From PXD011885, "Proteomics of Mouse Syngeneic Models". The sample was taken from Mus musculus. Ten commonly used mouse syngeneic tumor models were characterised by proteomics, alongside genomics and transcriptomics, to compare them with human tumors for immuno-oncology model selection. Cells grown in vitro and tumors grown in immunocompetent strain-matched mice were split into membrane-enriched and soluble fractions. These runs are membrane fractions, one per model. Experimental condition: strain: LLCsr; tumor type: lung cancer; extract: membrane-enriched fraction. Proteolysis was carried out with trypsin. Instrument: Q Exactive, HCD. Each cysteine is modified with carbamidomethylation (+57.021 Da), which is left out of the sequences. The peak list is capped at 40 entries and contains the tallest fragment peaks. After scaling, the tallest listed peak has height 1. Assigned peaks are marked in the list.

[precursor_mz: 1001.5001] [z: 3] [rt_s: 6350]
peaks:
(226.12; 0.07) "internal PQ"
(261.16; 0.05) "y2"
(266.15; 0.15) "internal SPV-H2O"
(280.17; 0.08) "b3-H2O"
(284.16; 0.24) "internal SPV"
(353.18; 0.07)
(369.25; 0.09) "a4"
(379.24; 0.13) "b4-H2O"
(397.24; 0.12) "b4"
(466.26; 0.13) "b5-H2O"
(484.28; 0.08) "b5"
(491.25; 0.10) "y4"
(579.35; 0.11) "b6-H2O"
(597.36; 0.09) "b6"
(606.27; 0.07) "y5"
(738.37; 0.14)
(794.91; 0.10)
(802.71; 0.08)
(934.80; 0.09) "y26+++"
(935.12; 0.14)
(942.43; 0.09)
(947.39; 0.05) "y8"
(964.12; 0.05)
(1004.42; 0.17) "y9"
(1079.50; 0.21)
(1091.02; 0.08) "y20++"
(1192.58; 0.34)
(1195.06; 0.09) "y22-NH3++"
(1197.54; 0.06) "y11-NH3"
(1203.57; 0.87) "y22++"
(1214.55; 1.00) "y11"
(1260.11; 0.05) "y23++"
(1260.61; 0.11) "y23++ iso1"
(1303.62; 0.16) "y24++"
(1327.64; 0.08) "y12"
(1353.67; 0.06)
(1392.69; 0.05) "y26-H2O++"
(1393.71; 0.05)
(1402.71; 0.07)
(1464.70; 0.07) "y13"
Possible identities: {"ISPVSLPQCATGEVVHIPIGPEDDTENK": "probable"}
Formula: C129H208N34O46S
Mass error: +2.7 ppm
Matched intensity: 76%
Bond coverage: 13 of 27
Source protein: Proliferation marker protein Ki-67 (Mki67, E9PVX6)
Location: 1733-1760
Order taken from the database: I1-S2, P3-V4, P7-Q8, C9-V15, P18-I19, P21-D23, T25-E26, N27-K28